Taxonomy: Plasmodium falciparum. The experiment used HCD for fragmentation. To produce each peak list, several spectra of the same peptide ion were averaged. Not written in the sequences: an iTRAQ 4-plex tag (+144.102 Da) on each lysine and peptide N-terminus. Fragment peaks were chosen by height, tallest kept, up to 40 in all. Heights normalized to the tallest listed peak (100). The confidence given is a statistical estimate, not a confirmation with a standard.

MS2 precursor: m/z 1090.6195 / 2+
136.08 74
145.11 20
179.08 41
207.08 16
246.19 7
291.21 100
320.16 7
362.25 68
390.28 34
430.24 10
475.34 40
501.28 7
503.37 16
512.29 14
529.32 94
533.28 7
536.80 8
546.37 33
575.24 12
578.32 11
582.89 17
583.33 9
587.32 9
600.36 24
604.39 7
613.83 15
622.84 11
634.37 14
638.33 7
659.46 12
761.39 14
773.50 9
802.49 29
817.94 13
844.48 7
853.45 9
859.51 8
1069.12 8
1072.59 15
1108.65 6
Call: RLDAPFIDTAYNLALAK
Reliability: 99%
PTMs: only the fixed ones; Molecular formula: C95[13C]6H162N24[15N]2O27; Bonds covered: 12 of 16
Identified fragments:
ion	m/z
immonium Y	136.08
whole tag	145.11
y1	291.21
y2	362.25
y3	475.34
b3-NH3	512.29
b3	529.32
b8++	536.80
y4	546.37
b9-H2O++	578.32
b4-NH3	583.33
b9++	587.32
b4	600.36
b10-H2O++	613.83
b10++	622.84
y5	659.46
b12++	761.39
y6	773.50
b13++	817.94
b6	844.48
b14++	853.45
b8	1072.59
y9	1108.65